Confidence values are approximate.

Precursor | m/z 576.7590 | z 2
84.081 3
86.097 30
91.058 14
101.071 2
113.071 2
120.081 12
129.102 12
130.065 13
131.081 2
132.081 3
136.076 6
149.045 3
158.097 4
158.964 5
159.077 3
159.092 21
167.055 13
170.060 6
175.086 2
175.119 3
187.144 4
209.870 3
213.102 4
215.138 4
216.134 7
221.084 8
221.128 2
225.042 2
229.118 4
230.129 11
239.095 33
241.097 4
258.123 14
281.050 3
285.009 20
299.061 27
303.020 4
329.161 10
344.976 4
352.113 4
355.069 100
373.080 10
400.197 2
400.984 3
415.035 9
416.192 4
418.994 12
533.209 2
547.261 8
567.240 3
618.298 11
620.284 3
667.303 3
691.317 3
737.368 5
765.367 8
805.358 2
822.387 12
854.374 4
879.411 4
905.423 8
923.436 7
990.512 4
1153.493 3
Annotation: y2+ +W[Dioxidation]D (352.113), y4+ +SK (567.240), b2+ +WA (258.123), b3+ +A (329.161), b4+ +A (400.197), a2+ (230.129), Imm-K-NH3 (84.081), Imm-W (159.092)
Proposed peptide: WAAAWSKW[Dioxidation]D (confidence 40%)

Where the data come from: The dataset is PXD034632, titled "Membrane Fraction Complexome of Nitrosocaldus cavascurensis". The specimen is from Candidatus Nitrosocaldus cavascurensis. Experimental condition: material: cell membrane fraction; medium: freshwater medium with 1 mM ammonium chloride and 1 mM pyruvate; setting: bioreactor batch culture at 68 °C, pH 7.0; extract: n-dodecyl-beta-D-maltoside solubilized membrane proteins, blue-native PAGE gel bands. Proteolysis was carried out with trypsin. MS instrument: Q Exactive HF. Fragment peaks have been charge-reduced to 1+ wherever their charge could be determined.